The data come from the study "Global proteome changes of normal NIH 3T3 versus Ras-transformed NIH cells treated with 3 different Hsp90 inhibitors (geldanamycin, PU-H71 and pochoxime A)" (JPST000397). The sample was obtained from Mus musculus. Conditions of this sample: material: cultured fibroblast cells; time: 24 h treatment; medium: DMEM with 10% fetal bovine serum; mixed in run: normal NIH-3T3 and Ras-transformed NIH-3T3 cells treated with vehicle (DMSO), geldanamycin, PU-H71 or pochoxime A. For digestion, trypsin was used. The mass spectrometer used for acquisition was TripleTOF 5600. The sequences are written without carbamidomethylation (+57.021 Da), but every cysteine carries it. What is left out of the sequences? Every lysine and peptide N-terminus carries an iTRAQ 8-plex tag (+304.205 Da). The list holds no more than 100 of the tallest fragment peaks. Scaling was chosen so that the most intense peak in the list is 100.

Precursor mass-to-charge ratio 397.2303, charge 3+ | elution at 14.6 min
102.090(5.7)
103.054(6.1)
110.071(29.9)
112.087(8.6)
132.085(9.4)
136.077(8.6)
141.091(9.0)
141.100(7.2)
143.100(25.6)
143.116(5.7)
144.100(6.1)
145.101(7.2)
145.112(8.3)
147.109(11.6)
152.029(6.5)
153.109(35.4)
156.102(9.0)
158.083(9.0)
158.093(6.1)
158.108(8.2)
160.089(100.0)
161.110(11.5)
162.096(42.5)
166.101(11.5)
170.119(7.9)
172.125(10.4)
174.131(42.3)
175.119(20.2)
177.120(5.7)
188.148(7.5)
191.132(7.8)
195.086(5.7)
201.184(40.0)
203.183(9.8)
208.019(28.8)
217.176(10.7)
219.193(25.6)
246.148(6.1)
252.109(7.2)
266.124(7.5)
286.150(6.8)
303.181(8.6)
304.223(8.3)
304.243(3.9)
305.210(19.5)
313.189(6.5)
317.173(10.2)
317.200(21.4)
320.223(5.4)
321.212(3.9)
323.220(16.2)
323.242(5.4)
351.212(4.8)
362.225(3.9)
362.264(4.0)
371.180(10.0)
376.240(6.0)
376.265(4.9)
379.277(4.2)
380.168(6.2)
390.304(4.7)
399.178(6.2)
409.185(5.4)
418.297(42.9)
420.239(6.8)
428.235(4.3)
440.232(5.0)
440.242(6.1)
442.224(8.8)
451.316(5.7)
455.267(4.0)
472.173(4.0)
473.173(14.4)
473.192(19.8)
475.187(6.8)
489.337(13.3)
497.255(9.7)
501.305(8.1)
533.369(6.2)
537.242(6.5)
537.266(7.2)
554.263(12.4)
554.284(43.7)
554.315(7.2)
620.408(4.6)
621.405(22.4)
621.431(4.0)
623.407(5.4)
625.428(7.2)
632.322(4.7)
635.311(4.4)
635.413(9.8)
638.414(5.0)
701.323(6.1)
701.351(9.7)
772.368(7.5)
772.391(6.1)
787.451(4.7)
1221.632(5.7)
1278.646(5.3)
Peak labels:
- y1, 175.119
- y2, 303.181
- y3, 440.232
- y4, 497.255
- y5, 554.284
- y6, 701.351
- y7, 772.391
- b1, 418.297
- b2, 489.337
- y1-NH3, 158.093
- y2-NH3, 286.150
- y5-NH3, 537.266
- a1, 390.304
- immonium H, 110.071
- immonium R-NH3, 112.087
Ranking:
- IAFGGHQR	0.99
Mods: only the fixed ones | Elemental formula: C46[13C]7H84N17[15N]O13 | Precursor error: +1.7 ppm | Matched intensity: 19% | Cleavages seen: 7 of 7 | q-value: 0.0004 | Order not fixed by the main ion series: none